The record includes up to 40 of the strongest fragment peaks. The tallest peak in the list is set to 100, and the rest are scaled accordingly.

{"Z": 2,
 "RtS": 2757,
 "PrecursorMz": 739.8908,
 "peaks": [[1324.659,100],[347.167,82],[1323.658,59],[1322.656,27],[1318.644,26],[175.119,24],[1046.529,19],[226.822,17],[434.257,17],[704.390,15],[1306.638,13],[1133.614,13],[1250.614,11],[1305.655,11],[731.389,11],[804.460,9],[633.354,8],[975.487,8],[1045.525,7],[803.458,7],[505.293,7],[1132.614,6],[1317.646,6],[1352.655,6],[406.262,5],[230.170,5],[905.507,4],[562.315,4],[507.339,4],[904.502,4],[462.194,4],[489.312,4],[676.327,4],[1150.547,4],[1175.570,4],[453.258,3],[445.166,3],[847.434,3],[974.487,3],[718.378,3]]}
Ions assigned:
175.119	y1 +R
347.167	y3 +GD
462.194	y4 +D
676.327	y6 +TL
974.487	y10
1045.525	y11 +A
434.257	b1 +(tmtpro)-E
505.293	b2 +A
562.315	b3 +G
633.354	b4 +A
704.390	b5 +A
803.458	b6 +V
904.502	b7 +T
1132.614	b9 +LD
445.166	y4-NH3
406.262	a1
905.507	b7 M+1
What it could be:
  (tmtpro)-EAGAAVTLDGDR (prob. 99%)
Formula: C55[13C]7H104N16[15N]2O23; Precursor mass error: -1.8 ppm; Share of listed intensity explained: 36%; Bond coverage: 10 of 11; Stretches of unproven order: G10-D11

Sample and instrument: Proteolysis: trypsin. Instrument | Orbitrap Fusion Lumos.